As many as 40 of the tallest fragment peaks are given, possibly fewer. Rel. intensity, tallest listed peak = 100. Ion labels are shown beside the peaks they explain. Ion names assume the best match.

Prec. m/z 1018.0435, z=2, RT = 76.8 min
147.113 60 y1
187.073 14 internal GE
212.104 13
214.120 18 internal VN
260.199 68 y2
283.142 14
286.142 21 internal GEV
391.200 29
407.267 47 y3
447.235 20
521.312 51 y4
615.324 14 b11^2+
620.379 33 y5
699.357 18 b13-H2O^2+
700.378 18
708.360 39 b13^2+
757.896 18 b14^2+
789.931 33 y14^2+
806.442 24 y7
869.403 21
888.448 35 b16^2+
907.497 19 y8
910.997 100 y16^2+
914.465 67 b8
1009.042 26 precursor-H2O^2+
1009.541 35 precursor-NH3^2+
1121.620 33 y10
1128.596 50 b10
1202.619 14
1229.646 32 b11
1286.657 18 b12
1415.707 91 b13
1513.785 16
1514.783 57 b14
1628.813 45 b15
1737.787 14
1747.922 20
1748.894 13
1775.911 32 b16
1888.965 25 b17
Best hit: VDLESRVDTLTGEVNFLK [99%]
Formula: C89H147N23O31 | Error: +4.5 ppm | Bond coverage: 11 of 17 | Residues whose order the peaks leave open: V1-D2, L3-E4, S5-D8, T9-L10

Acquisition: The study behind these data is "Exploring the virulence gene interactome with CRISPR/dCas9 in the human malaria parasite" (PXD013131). The sample originates from Plasmodium falciparum 3D7. Formaldehyde cross-linked ring-stage parasites, nuclear chromatin sonicated, anti-HA immunoprecipitation of dCas9-3HA, on-bead trypsin/LysC digestion, C18 StageTip desalting; nanoLC-MS/MS data-dependent label-free on Q Exactive HF-X. The sample: strain: 3D7. Enzyme used for proteolysis: trypsin. Mass spectrometer: Q Exactive HF-X. Fragmentation method: HCD.